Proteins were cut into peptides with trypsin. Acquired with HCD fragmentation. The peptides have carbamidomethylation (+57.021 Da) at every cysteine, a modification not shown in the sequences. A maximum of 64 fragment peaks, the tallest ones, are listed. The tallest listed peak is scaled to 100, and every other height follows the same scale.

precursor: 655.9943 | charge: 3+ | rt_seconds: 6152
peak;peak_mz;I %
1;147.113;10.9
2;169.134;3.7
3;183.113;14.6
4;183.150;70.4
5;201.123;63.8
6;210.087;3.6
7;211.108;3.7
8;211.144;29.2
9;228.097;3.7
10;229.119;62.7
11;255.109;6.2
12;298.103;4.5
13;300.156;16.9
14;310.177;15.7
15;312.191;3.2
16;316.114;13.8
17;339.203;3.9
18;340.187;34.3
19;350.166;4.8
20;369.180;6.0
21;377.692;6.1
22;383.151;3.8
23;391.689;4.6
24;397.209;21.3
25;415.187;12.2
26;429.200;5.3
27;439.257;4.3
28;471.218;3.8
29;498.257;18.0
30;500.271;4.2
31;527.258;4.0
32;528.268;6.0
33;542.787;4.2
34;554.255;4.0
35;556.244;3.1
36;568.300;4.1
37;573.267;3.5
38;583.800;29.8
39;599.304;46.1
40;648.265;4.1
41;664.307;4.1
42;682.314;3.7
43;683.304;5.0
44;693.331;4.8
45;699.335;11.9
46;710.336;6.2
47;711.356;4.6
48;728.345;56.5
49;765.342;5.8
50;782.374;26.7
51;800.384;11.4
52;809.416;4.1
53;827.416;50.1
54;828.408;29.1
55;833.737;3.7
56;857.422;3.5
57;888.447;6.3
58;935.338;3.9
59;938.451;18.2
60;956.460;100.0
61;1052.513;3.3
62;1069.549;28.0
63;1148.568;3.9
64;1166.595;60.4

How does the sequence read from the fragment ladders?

At charge 3+, a precursor m/z of 655.9943 gives a neutral mass of 1964.961 Da.

y ions read from the C-terminal end; the starting point is water plus a proton (19.018):
y1 147.113: +128.095 = K
y2 310.177: +163.064 = Y
y3 397.209: +87.032 = S
y4 498.257: +101.048 = T
y5 599.304: +101.047 = T
y6 728.345: +129.041 = E
y7 827.416: +99.071 = V
y8 956.460: +129.044 = E
y9 1069.549: +113.089 = L/I
y10 1166.595: +97.046 = P
Interval from the last y ion to the full peptide (MH+): 799.37 = a gap, not read here

b ladder (N-terminus first), start = proton (1.007):
b2 229.119: +228.112 = a gap that could be D + L/I, or E + V, or M + P
b3 300.156: +71.037 = A
b4 415.187: +115.031 = D
b5 528.268: +113.081 = L/I
b7 699.335: +171.067 = a gap that could be G + N
b8 800.384: +101.049 = T

From these steps alone: [228.112 Da]ADL[171.067 Da]TPLEVETTSYK. L is written for L/I.

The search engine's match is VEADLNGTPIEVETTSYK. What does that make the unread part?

Gap 228.112 -> VE (228.111)
Gap 171.067 -> NG (171.064)
Whole peptide: calculated 1964.958 Da, measured 1964.961.

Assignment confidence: 99%
Fragment assignments: 956.460 -> y8 | 183.150 -> PI-CO internal | 201.123 -> a2 | 229.119 -> b2 | 1166.595 -> y10 | 728.345 -> y6 | 827.416 -> y7 | 599.304 -> y5 | 340.187 -> PIE internal | 583.800 -> y10^2+ | 211.144 -> PI internal | 1069.549 -> y9 | 782.374 -> b8-H2O | 397.209 -> y3 | 938.451 -> y8-H2O | 498.257 -> y4 | 300.156 -> b3 | 310.177 -> y2 | 316.114 -> EAD internal | 415.187 -> b4 | 699.335 -> b7 | 800.384 -> b8 | 147.113 -> y1 | 710.336 -> y6-H2O | 528.268 -> b5 | 429.200 -> EADL internal | 298.103 -> EAD-H2O internal | 439.257 -> PIEV internal | 500.271 -> a5 | 568.300 -> PIEVE internal | 809.416 -> y7-H2O | 211.108 -> b2-H2O | 682.314 -> b7-NH3 | 1052.513 -> y9-NH3 | 312.191 -> TPI internal